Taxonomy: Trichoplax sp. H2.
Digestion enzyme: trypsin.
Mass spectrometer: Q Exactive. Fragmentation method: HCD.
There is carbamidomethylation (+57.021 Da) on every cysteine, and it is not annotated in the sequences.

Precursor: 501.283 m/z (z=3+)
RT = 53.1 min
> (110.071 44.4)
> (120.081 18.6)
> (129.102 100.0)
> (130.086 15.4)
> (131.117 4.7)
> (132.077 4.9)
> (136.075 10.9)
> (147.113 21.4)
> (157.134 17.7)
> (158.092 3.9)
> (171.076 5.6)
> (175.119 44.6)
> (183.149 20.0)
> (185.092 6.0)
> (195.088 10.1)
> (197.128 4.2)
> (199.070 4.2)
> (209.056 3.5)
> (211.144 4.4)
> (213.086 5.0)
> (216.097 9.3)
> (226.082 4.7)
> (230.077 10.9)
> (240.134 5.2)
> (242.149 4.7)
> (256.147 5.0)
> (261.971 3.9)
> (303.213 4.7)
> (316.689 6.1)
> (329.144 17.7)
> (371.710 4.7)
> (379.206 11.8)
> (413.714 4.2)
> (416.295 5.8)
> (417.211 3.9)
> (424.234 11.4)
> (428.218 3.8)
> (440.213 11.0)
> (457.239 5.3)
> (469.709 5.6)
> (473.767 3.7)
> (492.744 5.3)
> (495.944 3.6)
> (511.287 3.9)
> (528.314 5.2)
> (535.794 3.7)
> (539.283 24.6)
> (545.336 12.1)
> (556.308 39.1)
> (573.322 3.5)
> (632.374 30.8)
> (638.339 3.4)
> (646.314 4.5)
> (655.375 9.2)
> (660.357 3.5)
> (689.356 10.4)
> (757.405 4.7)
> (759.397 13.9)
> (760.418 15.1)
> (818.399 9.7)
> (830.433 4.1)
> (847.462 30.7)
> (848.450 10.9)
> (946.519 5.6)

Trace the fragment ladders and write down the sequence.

The precursor at m/z 501.283 with charge 3+ has a neutral mass of 1500.827 Da.

For the y series, read from the C-terminus and start from water plus a proton (19.018):
y1 175.119: +156.101 = R
y2 303.213: +128.094 = K
y3 416.295: +113.082 = L/I
y4 545.336: +129.041 = E
y5 632.374: +87.038 = S
y6 760.418: +128.044 = Q
y7 847.462: +87.044 = S
y8 946.519: +99.057 = V
Step from the final y ion to the whole peptide (MH+): 555.32 = an open gap

b ladder, read from the N-terminal end, beginning with a proton (1.007):
b(n) 457.239: +456.232 = an open gap
b(n) 556.308: +99.069 = V
b(n) 655.375: +99.067 = V

Putting the steps together: [gap 456.232]VVSQSELKR. This is not a full sequence. L stands for leucine or isoleucine, which have the same mass.

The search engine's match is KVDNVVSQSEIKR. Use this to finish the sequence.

456.232: KVDN, 456.233 by calculation
Whole peptide: calculated 1500.826 Da, measured 1500.827.

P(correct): 0.99
Fragment ions: y1-NH3 (158.09); y1 (175.12); b2-NH3 (211.14); y2 (303.21); y5++ (316.69); int. VDN (329.14); b7++ (371.71); y3 (416.30); y7++ (424.23); b4-NH3 (440.21); b4 (457.24); y8++ (473.77); y4-NH3 (528.31); b5-NH3 (539.28); y4 (545.34); b5 (556.31); y5 (632.37); b6-NH3 (638.34); b6 (655.38); y6 (760.42); y7-NH3 (830.43); y7 (847.46); y8 (946.52)